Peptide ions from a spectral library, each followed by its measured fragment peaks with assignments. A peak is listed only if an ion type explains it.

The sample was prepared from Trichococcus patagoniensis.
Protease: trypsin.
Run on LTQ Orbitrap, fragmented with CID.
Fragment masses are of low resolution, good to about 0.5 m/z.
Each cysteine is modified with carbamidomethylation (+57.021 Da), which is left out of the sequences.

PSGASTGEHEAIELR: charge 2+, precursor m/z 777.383
288.22 ... 24 (y2)
313.03 ... 12 (b4)
417.27 ... 22 (y3)
483.12 ... 9 (b6-H2O)
530.32 ... 9 (y4)
577.86 ... 11 (y10++)
601.40 ... 24 (y5)
621.34 ... 15 (y11++)
657.10 ... 7 (y12++)
685.47 ... 76 (y13++)
729.00 ... 61 (y14++)
730.34 ... 24 (y6)
768.53 ... 100 (prec-H2O++)
824.27 ... 20 (b9)
825.20 ... 5 (b9 M+1)
867.44 ... 51 (y7)
868.52 ... 17 (y7 M+1)
953.24 ... 30 (b10)
954.23 ... 14 (b10 M+1)
996.46 ... 13 (y8)
997.31 ... 9 (y8 M+1)
1024.37 ... 13 (b11)
1025.22 ... 6 (b11 M+1)
1053.41 ... 49 (y9)
1120.41 ... 6 (b12-NH3)
1137.34 ... 40 (b12)
1138.43 ... 15 (b12 M+1)
1154.43 ... 46 (y10)
1241.49 ... 33 (y11)
1242.49 ... 20 (y11 M+1)
1248.32 ... 11 (b13-H2O)
1266.27 ... 61 (b13)
1267.42 ... 33 (b13 M+1)
1369.41 ... 6 (y13)
1379.60 ... 13 (b14)
1380.43 ... 9 (b14 M+1)
Posterior probability: 0.99